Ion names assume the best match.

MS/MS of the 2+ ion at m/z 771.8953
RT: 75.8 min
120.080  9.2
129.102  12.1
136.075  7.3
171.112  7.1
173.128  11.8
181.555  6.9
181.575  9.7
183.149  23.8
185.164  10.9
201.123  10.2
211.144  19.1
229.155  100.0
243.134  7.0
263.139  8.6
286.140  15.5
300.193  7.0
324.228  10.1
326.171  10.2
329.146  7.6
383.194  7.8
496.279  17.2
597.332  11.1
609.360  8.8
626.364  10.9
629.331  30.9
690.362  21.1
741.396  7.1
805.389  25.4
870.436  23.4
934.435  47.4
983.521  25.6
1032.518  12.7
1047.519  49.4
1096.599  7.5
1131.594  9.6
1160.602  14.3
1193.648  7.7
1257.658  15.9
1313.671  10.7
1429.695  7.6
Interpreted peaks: y2 at 229.155, y6 at 690.362, y7 at 805.389, y8 at 934.435, y9 at 1047.519, y10 at 1160.602, y11 at 1257.658, y11 2+ at 629.331, y13 at 1429.695, b2 at 171.112, b3 at 286.140, b4 at 383.194, b5 at 496.279, b6 at 609.360, y2-H2O at 211.144, y6-CH4SO at 626.364, y7-CH4SO at 741.396, y8-CH4SO at 870.436, y9-CH4SO at 983.521, y10-CH4SO at 1096.599, y11-CH4SO 2+ at 597.332, internal LE at 243.134, internal PLL at 324.228, internal DPL at 326.171
Peptide: IGDPLLEDTRM(+15.99)GPL [almost certain]
PTMs: oxidation on M11 | Elemental formula: C66H111N17O23S | Monoisotopic mass: 1541.7759 Da | From protein: 4-trimethylaminobutyraldehyde dehydrogenase (ALDH9A1, P49189) | Species: Homo sapiens | Precursor neutral mass: 1541.776 Da | Specificity: one end was not made by the enzyme

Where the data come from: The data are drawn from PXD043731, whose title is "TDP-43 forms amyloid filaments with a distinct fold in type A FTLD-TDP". organism=Homo sapiens. Enzymatic digestion was performed using chymotrypsin. The instrument in this experiment was Orbitrap Eclipse; ions were fragmented by HCD.